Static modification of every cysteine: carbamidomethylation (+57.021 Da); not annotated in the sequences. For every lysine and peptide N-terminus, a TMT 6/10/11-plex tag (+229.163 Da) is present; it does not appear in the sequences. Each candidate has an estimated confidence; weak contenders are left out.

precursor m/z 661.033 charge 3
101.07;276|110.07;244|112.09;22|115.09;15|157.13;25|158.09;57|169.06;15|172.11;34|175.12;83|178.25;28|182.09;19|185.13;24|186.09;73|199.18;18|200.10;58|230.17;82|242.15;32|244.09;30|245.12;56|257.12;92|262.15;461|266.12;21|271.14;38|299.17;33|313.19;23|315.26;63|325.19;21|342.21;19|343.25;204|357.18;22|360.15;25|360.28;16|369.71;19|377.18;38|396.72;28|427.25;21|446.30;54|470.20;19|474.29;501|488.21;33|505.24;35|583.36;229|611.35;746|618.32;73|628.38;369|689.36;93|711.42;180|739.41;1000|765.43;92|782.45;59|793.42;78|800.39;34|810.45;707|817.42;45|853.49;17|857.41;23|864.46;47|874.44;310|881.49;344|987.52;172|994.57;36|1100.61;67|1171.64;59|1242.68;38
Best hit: LMHQAALLGQALQDSR (0.99)
Molecular formula: C82[13C]4H146N25[15N]O25S
Bond coverage: 15 of 15
Protein: Thioredoxin reductase 1, cytoplasmic (TXNRD1, Q16881)
Position in protein: 219-234
Measured neutral mass: 1980.077 Da
Stretches of unproven order: none
Annotation:
| m/z | ion |
|---|---|
| 101.07 | imm(Q) |
| 110.07 | imm(H) |
| 112.09 | imm(R-NH3) |
| 157.13 | internal AL-CO |
| 158.09 | y1-NH3 |
| 172.11 | internal QA-CO |
| 175.12 | y1 |
| 185.13 | internal AL |
| 186.09 | internal GQ |
| 200.10 | internal QA |
| 230.17 | intact tag |
| 242.15 | internal LQ |
| 244.09 | internal QD |
| 245.12 | y2-NH3 |
| 257.12 | internal GQA |
| 262.15 | y2 |
| 266.12 | internal HQ |
| 271.14 | internal QAA |
| 299.17 | internal LGQ |
| 313.19 | internal QAL |
| 315.26 | a1 |
| 343.25 | b1 |
| 357.18 | internal LQD |
| 360.15 | y3-NH3 |
| 377.18 | y3 |
| 396.72 | b5-H2O 2+ |
| 446.30 | a2 |
| 474.29 | b2 |
| 488.21 | y4-NH3 |
| 505.24 | y4 |
| 583.36 | a3 |
| 611.35 | b3 |
| 618.32 | y5 |
| 689.36 | y6 |
| 711.42 | a4 |
| 739.41 | b4 |
| 782.45 | a5 |
| 793.42 | b5-NH3 |
| 800.39 | y7-NH3 |
| 810.45 | b5 |
| 817.42 | y7 |
| 853.49 | a6 |
| 857.41 | y8-NH3 |
| 864.46 | b6-NH3 |
| 874.44 | y8 |
| 881.49 | b6 |
| 987.52 | y9 |
| 994.57 | b7 |
| 1100.61 | y10 |
| 1171.64 | y11 |
| 1242.68 | y12 |

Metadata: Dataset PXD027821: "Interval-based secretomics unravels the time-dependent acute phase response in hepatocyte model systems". The analysed material came from Homo sapiens. Experimental condition: material: secretome (cell culture supernatant). The enzyme used for digestion was trypsin. The mass spectrometer used for acquisition was Q Exactive.